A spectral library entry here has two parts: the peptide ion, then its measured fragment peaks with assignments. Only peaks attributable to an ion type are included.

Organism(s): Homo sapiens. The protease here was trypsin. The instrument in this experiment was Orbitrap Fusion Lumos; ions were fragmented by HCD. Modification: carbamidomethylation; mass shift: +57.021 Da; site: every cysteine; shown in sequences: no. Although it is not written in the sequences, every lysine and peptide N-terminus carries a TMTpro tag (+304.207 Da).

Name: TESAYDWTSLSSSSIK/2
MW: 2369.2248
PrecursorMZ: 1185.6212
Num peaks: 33
305.21 13 whole tag
378.27 8 a1
406.26 21 b1
451.32 100 y1
535.31 28 b2
564.40 26 y2
622.34 20 b3
651.44 29 y3
665.38 8 a4
693.38 38 b4
738.47 30 y4
825.50 25 y5
828.44 10 a5
856.44 25 b5
912.53 42 y6
971.46 96 b6
1025.62 13 y7
1112.65 31 y8
1129.55 11 a7
1157.54 17 b7
1177.12 23 p-NH3^2
1213.69 19 y9
1258.59 21 b8
1327.62 12 b9-H2O
1328.62 18 b9-H2O iso1
1345.62 11 b9
1399.78 34 y10
1440.69 13 b10-H2O
1441.70 18 b10-H2O iso1
1458.71 10 b10
1459.71 14 b10 iso1
1514.80 11 y11
1515.81 12 y11 iso1
Assignment confidence: very strong

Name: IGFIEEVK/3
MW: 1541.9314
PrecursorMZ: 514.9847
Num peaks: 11
120.08 15 imm F
418.30 15 b1
451.32 90 y1
475.32 29 b2
550.39 40 y2
594.39 17 a3
622.39 100 b3
679.43 19 y3
735.47 38 b4
864.51 25 b5
993.56 13 b6
Assignment confidence: very strong

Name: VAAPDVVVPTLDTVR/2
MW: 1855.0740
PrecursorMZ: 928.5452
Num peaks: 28
175.12 25 y1
274.19 4 y2
305.21 22 whole tag
312.16 5 PDV internal
375.23 61 y3
376.29 40 a1
404.28 98 b1
411.22 6 PDVV internal
427.22 7 PTLD internal
475.32 81 b2
490.26 4 y4
510.29 5 PDVVV internal
518.36 10 a3
546.36 100 b3
758.44 25 b5
784.42 6 y7-NH3
801.45 35 y7
857.51 16 b6
900.52 18 y8
956.57 23 b7
999.58 9 y9
1055.64 24 b8
1056.65 31 b8 iso1
1098.65 48 y10
1213.68 4 y11
1310.73 58 y12
1381.77 17 y13
1452.81 29 y14
Assignment confidence: very strong

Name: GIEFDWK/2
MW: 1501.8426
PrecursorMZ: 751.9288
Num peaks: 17
120.08 2 imm F
305.21 18 whole tag
362.24 21 b1
447.33 11 a2
451.32 39 y1
475.32 20 b2
576.37 7 a3
604.36 31 b3
637.40 85 y2
742.92 7 p-H2O^2
866.46 100 b5
899.49 21 y4
1010.53 4 y5-H2O
1024.54 10 a6
1028.54 17 y5
1052.54 18 b6
1141.62 6 y6
Assignment confidence: strong

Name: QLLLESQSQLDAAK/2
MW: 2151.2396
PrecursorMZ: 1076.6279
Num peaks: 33
305.21 24 whole tag
405.28 17 a1
433.27 92 b1
451.32 78 y1
518.36 11 a2
522.36 47 y2
546.36 91 b2
593.39 75 y3
631.45 10 a3
659.44 100 b3
708.42 55 y4
772.53 67 b4
821.51 29 y5
901.57 78 b5
988.60 11 b6
1036.60 46 y7
1067.62 22 p-H2O^2
1098.65 18 b7-H2O
1116.66 23 b7
1164.66 11 y8
1203.69 21 b8
1251.69 47 y9
1313.74 12 b9-H2O
1331.75 18 b9
1380.73 48 y10
1444.83 21 b10
1493.82 33 y11
1542.84 13 b11-NH3
1559.86 34 b11
1606.90 14 y12
1630.89 20 b12
1701.94 19 b13
1719.97 11 y13
Assignment confidence: very strong